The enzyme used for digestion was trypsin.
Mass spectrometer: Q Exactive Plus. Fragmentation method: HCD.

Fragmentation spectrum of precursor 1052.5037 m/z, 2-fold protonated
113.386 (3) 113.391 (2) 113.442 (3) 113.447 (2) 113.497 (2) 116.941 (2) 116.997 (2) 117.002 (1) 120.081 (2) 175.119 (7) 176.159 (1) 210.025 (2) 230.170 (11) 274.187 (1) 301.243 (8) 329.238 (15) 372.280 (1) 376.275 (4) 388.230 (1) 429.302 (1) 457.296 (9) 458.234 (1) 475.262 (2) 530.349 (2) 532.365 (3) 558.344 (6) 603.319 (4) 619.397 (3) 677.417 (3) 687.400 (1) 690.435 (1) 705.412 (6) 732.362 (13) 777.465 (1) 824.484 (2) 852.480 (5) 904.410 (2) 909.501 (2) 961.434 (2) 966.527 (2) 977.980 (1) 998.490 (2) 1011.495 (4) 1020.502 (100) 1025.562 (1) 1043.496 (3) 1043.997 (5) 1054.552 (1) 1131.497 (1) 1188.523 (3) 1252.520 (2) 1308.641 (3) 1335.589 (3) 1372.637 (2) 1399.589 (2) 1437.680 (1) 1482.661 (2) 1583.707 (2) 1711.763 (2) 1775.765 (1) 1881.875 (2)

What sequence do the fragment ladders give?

A neutral mass of 2102.993 Da follows from the precursor at m/z 1052.5037 with charge 2+.

y series, reading in from the C-terminus, initial value water plus a proton (19.018):
y1 175.119: +156.101 = R
y2 274.187: +99.068 = V
y3 388.230: +114.043 = N
y4 475.262: +87.032 = S
y5 603.319: +128.057 = Q
y6 732.362: +129.043 = E
y8 904.410: +172.048 = a gap consistent with D + G
y ion 1252.520: +348.110 = a gap that this step does not resolve
y ion 1399.589: +147.069 = F
y ion 1775.765: +376.176 = a gap that this step does not resolve
Subtracting the last y ion from MH+: 328.24 = V with the terminal +229.16

b fragments, read from the N-terminus, starting with one proton (1.007):
b1 329.238: +328.231 = V with the terminal +229.16
b2 457.296: +128.058 = Q
b3 558.344: +101.048 = T
b4 705.412: +147.068 = F
b5 852.480: +147.068 = F
b6 909.501: +57.021 = G
b7 966.527: +57.026 = G
b ion 1372.637: +406.110 = a gap that this step does not resolve

The complement of y 904.410 lies 234.07 from b 966.527: a gap consistent with M(+15.99) + S

Putting the steps together: (tmt)-VQTFFGG[gap 234.07][gap 172.048]EQSNVR. This is not a full sequence.

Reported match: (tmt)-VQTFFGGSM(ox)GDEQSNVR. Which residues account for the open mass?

234.07: SM(ox), 234.067 by calculation
172.048: GD, 172.048 by calculation
Calculated mass 2102.989 Da; observed 2102.993 Da.

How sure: 99%
Assignments: F immonium = 120.081, y1 = 175.119, tag ion = 230.170, y2 = 274.187, a1 = 301.243, b1 = 329.238, y3 = 388.230, a2 = 429.302, b2 = 457.296, y4-NH3 = 458.234, y4 = 475.262, a3 = 530.349, b3 = 558.344, y5 = 603.319, a4 = 677.417, b4-H2O = 687.400, b4 = 705.412, y6 = 732.362, a5 = 824.484, b5 = 852.480, y8 = 904.410, b6 = 909.501, b7 = 966.527, p-CH4SO++ = 1020.502, p-H2O++ = 1043.496, p-H2O++ isotope = 1043.997, y11-CH4SO = 1131.497, y12-CH4SO = 1188.523, y12 = 1252.520, b11-CH4SO = 1308.641, y13-CH4SO = 1335.589, b11 = 1372.637, y13 = 1399.589, b12-CH4SO = 1437.680, y14-CH4SO = 1482.661, y15-CH4SO = 1583.707, y16-CH4SO = 1711.763, y16 = 1775.765